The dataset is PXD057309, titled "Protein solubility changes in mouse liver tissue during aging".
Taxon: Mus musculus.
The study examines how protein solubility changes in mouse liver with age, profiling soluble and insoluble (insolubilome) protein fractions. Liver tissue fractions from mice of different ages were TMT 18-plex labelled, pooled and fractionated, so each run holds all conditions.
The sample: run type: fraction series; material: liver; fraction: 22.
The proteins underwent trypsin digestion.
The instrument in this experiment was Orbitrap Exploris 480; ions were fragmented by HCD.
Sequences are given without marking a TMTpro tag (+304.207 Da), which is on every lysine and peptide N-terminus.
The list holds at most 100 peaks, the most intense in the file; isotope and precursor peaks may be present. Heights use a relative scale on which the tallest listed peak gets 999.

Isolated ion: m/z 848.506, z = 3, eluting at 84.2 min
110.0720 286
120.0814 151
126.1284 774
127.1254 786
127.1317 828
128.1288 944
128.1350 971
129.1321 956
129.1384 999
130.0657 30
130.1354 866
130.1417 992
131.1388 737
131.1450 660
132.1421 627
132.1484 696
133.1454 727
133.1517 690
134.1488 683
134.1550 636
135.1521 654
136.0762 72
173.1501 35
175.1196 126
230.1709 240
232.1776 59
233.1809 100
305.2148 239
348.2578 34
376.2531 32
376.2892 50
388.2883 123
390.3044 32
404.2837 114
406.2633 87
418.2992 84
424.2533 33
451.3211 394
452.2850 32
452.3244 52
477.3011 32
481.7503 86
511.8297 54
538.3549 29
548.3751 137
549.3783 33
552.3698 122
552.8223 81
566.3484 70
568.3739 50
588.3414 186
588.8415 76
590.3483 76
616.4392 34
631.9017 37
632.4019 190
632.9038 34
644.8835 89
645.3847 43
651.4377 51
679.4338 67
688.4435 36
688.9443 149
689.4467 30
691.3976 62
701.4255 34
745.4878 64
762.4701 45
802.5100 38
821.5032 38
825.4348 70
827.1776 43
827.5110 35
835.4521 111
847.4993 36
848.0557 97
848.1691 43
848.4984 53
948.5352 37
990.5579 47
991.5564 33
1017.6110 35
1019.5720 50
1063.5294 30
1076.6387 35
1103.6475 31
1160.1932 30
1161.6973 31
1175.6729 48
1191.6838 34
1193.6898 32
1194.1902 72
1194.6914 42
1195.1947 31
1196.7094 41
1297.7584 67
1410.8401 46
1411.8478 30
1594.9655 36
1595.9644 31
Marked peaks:
* 126.1284 = tag reporter
* 127.1254 = tag reporter
* 127.1317 = tag reporter
* 128.1288 = tag reporter
* 128.1350 = tag reporter
* 129.1321 = tag reporter
* 129.1384 = tag reporter
* 130.1354 = tag reporter
* 130.1417 = tag reporter
* 131.1388 = tag reporter
* 131.1450 = tag reporter
* 132.1421 = tag reporter
* 132.1484 = tag reporter
* 133.1454 = tag reporter
* 133.1517 = tag reporter
* 134.1488 = tag reporter
* 134.1550 = tag reporter
* 135.1521 = tag reporter
* 305.2148 = tag ion
* 376.2892 = a1
* 404.2837 = b1
* 451.3211 = y1
* 452.3244 = y1 13C
* 511.8297 = b4^2
* 566.3484 = y2
* 568.3739 = b5^2
* 590.3483 = b3
* 632.4019 = b6^2
* 632.9038 = b6^2 13C
* 679.4338 = y3
* 688.9443 = b7^2
* 689.4467 = b7^2 13C
* 745.4878 = b8^2
* 762.4701 = y4-CH4SO
* 802.5100 = b9^2
* 827.1776 = precursor-CH4SO^3
* 827.5110 = precursor-CH4SO^3 13C
* 990.5579 = y6-CH4SO
* 991.5564 = y6-CH4SO 13C
* 1103.6475 = y7-CH4SO
ID: VADKIQLINNM(ox)LDK (confident, 99%)
Modified residues: oxidation on M11
Formula: C94[13C]21H198N22[15N]6O32S
Bond coverage: 11 of 13
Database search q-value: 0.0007
Observed mass: 2542.496 Da
Order not fixed by the main ion series: A2-D3, N10-M11